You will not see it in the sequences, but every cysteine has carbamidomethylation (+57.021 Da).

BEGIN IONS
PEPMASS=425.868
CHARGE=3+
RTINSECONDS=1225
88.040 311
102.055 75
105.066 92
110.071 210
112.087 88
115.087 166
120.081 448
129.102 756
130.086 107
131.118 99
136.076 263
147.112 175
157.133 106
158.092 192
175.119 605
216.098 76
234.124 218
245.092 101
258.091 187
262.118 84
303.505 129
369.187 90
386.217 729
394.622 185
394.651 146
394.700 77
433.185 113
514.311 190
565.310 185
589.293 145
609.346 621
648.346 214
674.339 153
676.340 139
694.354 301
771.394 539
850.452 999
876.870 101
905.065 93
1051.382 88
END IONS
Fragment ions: 102.055 (imm E), 112.087 (imm R-NH3), 120.081 (imm F), 158.092 (y1-NH3), 175.119 (y1), 234.124 (a2), 245.092 (b2-NH3), 262.118 (b2), 369.187 (y3-NH3), 386.217 (y3), 514.311 (y4), 674.339 (y5), 771.394 (y6)
Peptide candidates:
1. NFNEPCKPNR, 0.99
Chemical formula: C53H82N18O17S | Monoisotopic mass: 1274.5826 Da | Explained intensity: 37% | Order not shown by the fragments: N1-F2, N3-E4, P8-N9

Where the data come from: The biological material was derived from Schistosoma mansoni. The proteins underwent trypsin digestion.